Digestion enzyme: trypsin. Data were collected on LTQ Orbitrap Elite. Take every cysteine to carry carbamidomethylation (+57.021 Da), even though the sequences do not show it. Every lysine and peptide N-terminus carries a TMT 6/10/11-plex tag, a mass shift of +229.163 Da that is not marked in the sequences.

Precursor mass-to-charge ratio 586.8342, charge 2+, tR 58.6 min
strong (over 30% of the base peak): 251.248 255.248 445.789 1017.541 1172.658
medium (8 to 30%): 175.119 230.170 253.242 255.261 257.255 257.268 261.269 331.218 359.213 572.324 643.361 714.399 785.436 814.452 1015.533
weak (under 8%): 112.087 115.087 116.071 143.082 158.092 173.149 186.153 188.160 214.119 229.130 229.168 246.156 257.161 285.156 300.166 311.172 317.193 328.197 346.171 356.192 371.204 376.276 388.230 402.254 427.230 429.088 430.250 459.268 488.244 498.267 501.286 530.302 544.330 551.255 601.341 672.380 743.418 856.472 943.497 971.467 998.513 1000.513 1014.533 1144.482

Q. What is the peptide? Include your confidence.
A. EAAAAAAAAAR, probability 99%

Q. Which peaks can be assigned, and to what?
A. 175.119 y1 | 246.156 y2 | 317.193 y3 | 388.230 y4 | 459.268 y5 | 530.302 y6 | 601.341 y7 | 672.380 y8 | 743.418 y9 | 814.452 y10 | 359.213 b1 | 430.250 b2 | 501.286 b3 | 572.324 b4 | 643.361 b5 | 714.399 b6 | 785.436 b7 | 856.472 b8 | 158.092 y1-NH3 | 229.130 y2-NH3 | 300.166 y3-NH3 | 371.204 y4-NH3 | 331.218 a1 | 402.254 a2 | 544.330 a4 | 1172.658 p | 214.119 int. AAA | 285.156 int. AAAA | 112.087 Imm-R-NH3 | 230.170 cleaved tag

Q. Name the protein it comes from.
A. Pdgfa associated protein 1b (A0A3Q2D656), residues 164 to 174.

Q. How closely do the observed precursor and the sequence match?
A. Referenced to the computed m/z of 586.8329, the error is +2.2 ppm.

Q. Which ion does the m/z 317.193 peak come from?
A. At m/z 317.193 the ion is y3, which denotes the last 3 residues (AAR), charge 1+.

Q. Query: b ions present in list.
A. b1, b2, b3, b4, b5, b6, b7 and b8.